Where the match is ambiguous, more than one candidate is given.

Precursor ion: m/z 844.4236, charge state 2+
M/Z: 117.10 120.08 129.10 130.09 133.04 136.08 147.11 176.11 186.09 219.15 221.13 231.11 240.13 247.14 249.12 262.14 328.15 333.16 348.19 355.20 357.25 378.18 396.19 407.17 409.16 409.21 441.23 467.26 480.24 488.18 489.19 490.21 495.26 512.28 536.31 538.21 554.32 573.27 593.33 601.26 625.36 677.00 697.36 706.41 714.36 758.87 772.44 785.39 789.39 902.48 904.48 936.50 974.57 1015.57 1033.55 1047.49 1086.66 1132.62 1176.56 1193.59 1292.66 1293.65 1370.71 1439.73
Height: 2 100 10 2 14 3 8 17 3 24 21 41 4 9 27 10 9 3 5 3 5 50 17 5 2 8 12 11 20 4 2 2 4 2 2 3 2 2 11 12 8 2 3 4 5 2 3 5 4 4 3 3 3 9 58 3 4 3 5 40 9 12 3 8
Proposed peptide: FTFVC[Carbamidomethyl]PTEIIAFDK
Confidence: very high
Mods: carbamidomethylation on C5
Molecular formula: C80H118N16O22S
Intensity explained: 83%
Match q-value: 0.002
Protein: Alkyl hydroperoxide reductase C (ahpC, P21762)
Residues: 45-58
Organism: Helicobacter pylori
Specificity: one end was not made by the enzyme
Residues the ladder does not order: F1-T2, T7-E8
Peak labels: immonium F (120.08), y1-18 (129.10), y1-17 (130.09), immonium C(cam) (133.04), y1 (147.11), int(FV-28) (219.15), a2 (221.13), b2-18 (231.11), int(FV) (247.14), b2 (249.12), y2 (262.14), int(PTE) (328.15), int(TFV) (348.19), b3-18 (378.18), b3 (396.19), int(FVC[Carbamidomethyl]) (407.17), y3 (409.21), int(PTEI) (441.23), a4 (467.26), y4 (480.24), int(C[Carbamidomethyl]PTE) (488.18), int(C[Carbamidomethyl]PTE) isotope (489.19), b4 (495.26), int(PTEII) (554.32), y5 (593.33), int(PTEIIA) (625.36), y6 (706.41), y8 (936.50), y9 (1033.55), y10-17 (1176.56), y10 (1193.59), y11 (1292.66), y11 isotope (1293.65), y12 (1439.73)

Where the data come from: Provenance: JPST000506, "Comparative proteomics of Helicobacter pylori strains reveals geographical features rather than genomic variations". The sample: organism: Helicobacter pylori. Protease used: trypsin.